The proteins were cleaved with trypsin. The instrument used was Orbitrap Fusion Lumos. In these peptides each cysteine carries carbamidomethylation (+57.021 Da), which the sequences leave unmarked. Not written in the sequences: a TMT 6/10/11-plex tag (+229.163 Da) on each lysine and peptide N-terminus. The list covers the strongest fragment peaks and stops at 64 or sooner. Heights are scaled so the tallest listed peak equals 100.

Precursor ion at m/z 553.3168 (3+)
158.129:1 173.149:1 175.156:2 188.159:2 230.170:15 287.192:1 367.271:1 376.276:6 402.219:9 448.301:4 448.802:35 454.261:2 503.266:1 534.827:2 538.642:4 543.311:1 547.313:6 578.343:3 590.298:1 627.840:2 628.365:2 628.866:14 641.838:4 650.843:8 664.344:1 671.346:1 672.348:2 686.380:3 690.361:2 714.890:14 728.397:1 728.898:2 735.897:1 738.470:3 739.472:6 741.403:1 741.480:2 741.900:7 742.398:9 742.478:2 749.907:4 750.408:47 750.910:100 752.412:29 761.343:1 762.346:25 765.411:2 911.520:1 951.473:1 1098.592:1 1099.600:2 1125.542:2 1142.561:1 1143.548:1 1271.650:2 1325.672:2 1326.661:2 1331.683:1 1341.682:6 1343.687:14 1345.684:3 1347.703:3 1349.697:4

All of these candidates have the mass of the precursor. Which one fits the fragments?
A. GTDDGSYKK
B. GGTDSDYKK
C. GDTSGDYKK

The answer is C.

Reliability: 99%
Peak annotations: intact tag at 230.170; b1+ at 287.192; y2++ at 367.271; y1+ at 376.276; b2+ at 402.219; y3++ at 448.802; b3+ at 503.266; y5++ at 534.827; p-H2O+++ at 547.313; y6++ at 578.343; b4+ at 590.298; y7++ at 628.866; b8++ at 641.838; y8++ at 686.380; b6+ at 762.346